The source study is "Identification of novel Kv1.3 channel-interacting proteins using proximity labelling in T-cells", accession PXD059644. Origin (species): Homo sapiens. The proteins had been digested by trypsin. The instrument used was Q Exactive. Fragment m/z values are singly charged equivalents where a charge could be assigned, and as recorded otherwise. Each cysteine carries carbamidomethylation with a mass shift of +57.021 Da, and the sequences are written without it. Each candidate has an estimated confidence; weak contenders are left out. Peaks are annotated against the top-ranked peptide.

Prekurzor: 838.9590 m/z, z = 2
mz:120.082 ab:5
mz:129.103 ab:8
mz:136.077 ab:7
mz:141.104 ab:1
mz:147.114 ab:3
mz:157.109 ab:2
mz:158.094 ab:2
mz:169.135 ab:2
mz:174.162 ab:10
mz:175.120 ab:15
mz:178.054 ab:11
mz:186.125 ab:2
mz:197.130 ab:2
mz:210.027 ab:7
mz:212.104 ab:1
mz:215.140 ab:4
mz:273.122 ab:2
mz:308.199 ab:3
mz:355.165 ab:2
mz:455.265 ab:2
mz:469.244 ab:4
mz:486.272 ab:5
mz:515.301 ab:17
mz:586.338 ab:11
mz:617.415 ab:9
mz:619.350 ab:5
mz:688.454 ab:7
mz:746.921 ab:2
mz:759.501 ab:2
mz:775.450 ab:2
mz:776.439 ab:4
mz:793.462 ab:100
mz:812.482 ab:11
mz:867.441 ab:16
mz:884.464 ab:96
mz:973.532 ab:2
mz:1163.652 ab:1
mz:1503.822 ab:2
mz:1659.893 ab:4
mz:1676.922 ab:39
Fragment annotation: y7 at 793.462; b8 at 884.464; precursor at 1676.922; b8-NH3 at 867.441; y1 at 175.120; y4 at 486.272; int. PPIPVD at 619.350; y7-NH3 at 776.439; y4-NH3 at 469.244; int. PPI at 308.199; y1-H2O at 157.109; int. PV at 197.130; y1-NH3 at 158.094; y7-H2O at 775.450; y2-NH3 at 273.122; int. PV-CO at 169.135
Sequences that fit: {"RQGIVQSDPPIPVDR": "high"}
Calculated mass: 1675.9006 Da
Backbone bonds with an ion: 3 of 14
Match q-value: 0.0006
Precursor neutral mass: 1675.903 Da